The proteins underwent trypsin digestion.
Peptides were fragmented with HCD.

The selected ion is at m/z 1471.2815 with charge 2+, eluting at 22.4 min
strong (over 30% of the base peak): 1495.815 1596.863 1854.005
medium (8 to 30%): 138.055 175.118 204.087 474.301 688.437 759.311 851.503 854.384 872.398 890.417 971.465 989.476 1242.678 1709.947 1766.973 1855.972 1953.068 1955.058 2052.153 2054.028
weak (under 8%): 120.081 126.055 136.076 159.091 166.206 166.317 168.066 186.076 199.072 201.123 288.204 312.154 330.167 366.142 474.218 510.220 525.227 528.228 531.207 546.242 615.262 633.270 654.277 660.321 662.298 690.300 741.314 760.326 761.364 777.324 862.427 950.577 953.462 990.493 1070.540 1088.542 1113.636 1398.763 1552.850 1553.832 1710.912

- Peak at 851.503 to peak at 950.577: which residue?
  Measured gap 99.074 versus residue mass 99.068: a match to valine (V).

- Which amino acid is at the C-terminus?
  Arginine, symbol R.

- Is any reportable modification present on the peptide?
  None.

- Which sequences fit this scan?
  1. EVTSESGSIVVSGLTPGVEYVYTISVLR: high, 99%

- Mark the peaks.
  136.076 = Imm-Y; 175.118 = y1; 201.123 = a2; 288.204 = y2; 312.154 = b3-H2O; 330.167 = b3; 474.301 = y4; 528.228 = b5-H2O; 546.242 = b5; 615.262 = b6-H2O; 633.270 = b6; 662.298 = a7; 688.437 = y6; 690.300 = b7; 759.311 = b8-H2O; 777.324 = b8; 851.503 = y7; 872.398 = b9-H2O; 890.417 = b9; 950.577 = y8; 971.465 = b10-H2O; 989.476 = b10; 1070.540 = b11-H2O; 1088.542 = b11; 1113.636 = y9; 1242.678 = y10; 1398.763 = y12; 1495.815 = y13; 1596.863 = y14; 1709.947 = y15; 1766.973 = y16; 1854.005 = y17; 1953.068 = y18; 2052.153 = y19

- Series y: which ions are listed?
  y1, y2, y4, y6, y7, y8, y9, y10, y12, y13, y14, y15, y16, y17, y18 and y19.

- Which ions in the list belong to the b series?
  b3, b5, b6, b7, b8, b9, b10 and b11.

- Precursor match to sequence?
  The mass error is +5.2 ppm, as the calculated m/z is 1471.2739.

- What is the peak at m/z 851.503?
  m/z 851.503 represents y7, namely the last 7 residues (YTISVLR), charge 1+.